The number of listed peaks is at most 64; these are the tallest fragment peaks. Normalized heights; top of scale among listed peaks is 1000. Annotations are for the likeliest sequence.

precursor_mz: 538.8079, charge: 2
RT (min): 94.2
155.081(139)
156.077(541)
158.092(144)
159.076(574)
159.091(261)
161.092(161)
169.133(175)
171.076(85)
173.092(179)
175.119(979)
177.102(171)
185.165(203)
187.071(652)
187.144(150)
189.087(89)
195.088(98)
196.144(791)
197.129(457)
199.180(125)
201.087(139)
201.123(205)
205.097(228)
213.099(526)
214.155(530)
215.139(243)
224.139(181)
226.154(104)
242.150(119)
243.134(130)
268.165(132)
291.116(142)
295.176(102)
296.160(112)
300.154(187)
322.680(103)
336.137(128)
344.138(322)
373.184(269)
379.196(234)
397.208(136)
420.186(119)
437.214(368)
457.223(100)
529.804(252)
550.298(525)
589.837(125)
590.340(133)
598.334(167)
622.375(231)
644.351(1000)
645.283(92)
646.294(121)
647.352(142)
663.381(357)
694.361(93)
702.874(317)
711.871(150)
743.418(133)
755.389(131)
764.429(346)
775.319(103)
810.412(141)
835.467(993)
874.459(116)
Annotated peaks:
ion	m/z
y7	835.467
y1	175.119
a2	214.155
y4	550.298
y3	437.214
y5	663.381
y6	764.429
precursor-H2O++	529.804
b2-H2O	224.139
y1-NH3	158.092
b4-NH3	397.208
b2	242.150
y3-NH3	420.186
b3-NH3	296.160
b3-H2O	295.176
Call: QIATLIFDR - 99%
Elemental formula: C49H81N13O14
Matched intensity: 32%
Backbone bonds with an ion: 6 of 8
Taxon: Ruegeria pomeroyi
Precursor neutral mass: 1075.601 Da
Probably co-isolated: GFMVPFQPR, charge 2, m/z 539.78; its peaks: b2 205.097, b3 336.137, y5 644.351, y6 743.418, y7 874.459

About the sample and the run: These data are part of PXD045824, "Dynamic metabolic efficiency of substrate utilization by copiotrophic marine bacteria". Species listed for the study: Alteromonas macleodii and Ruegeria pomeroyi DSS-3. Proteolysis: trypsin. The instrument used was Orbitrap Fusion.